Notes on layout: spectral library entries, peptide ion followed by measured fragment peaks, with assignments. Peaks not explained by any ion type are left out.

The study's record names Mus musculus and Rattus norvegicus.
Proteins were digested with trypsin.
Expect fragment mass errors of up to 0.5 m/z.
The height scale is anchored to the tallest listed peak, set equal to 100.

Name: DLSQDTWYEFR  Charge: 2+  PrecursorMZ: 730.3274
<peaks>
322.20;26% = y2
451.29;34% = y3
559.15;12% = b5
607.43;59% = y9-H2O++
614.33;100% = y4
616.31;50% = y9++
642.42;9% = b6-H2O
660.42;14% = b6
800.43;62% = y5
828.45;23% = b7-H2O
846.51;14% = b7
901.51;57% = y6
991.51;10% = b8-H2O
998.48;19% = y7-H2O
1009.43;15% = b8
1016.49;83% = y7
1138.51;11% = b9
1144.62;21% = y8
1231.64;24% = y9
1285.66;9% = b10
</peaks>
Assignment confidence: 99%

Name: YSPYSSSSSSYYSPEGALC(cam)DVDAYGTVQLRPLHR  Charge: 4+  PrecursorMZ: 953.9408
<peaks>
522.32;3% = y4
667.48;2% = b6-H2O
706.14;15% = y12++
763.70;18% = y13++
790.11;100% = y21+++
819.07;39% = y22+++
859.51;4% = b8
870.78;22% = y15++
891.87;8% = b17-H2O++
1007.31;31% = y17++
1042.84;9% = y18++
1071.15;10% = y19++
1178.63;2% = b11-H2O
1184.19;20% = y21++
1196.58;7% = b11
1197.59;4% = b11 isotope
1228.05;24% = y22++
1341.64;4% = b12-H2O
1359.69;6% = b12
1360.71;4% = b12 isotope
1391.02;2% = y24++
1446.80;7% = b13
</peaks>
Assignment confidence: 99%

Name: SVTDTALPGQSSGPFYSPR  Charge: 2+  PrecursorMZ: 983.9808
<peaks>
359.24;4% = y3
557.28;6% = b6-H2O
575.35;3% = b6
640.33;3% = y12++
652.37;3% = y5-NH3
670.38;10% = b7-H2O
688.32;6% = b7
696.96;3% = y13++
766.34;3% = y6
823.49;4% = y7
910.44;4% = y8
931.49;4% = y18-H2O++
997.53;5% = y9
1144.68;2% = b12
1182.61;4% = y11
1184.59;2% = b13-NH3
1261.72;2% = y12-H2O
1279.69;100% = y12
1392.88;6% = y13
1463.85;3% = y14
1695.93;2% = b17
</peaks>
Assignment confidence: 99%